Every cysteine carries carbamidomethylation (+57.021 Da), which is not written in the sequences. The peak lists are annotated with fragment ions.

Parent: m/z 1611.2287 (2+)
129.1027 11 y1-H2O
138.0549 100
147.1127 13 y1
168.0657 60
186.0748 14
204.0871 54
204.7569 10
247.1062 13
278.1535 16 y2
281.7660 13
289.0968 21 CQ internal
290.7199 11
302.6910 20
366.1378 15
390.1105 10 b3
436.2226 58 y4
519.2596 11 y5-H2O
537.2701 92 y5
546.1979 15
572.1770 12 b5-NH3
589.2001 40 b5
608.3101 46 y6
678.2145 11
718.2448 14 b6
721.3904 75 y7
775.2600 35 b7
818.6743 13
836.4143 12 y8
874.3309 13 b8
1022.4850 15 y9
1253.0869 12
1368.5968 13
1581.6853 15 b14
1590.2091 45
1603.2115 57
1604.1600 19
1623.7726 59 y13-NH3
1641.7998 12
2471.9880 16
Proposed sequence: [+43.0058]-GECQAEGVLFFQGDREWFWDLATGTMK
P(correct): 85%
Could also be: none
Calculated mass: 3220.4383 Da | Mass error: +1.4 ppm | Backbone bonds with an ion: 14 of 26 | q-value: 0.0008 | Species: Homo sapiens | Precursor neutral mass: 3220.443 Da | Order taken from the database: G1-C3, Q4-A5, L9-D14, R15-F18, G24-T25

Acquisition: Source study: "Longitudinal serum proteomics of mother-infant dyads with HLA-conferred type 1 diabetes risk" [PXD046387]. Sample origin: Homo sapiens. Cleavage enzyme: trypsin. MS instrument: Q Exactive HF | fragmentation: HCD.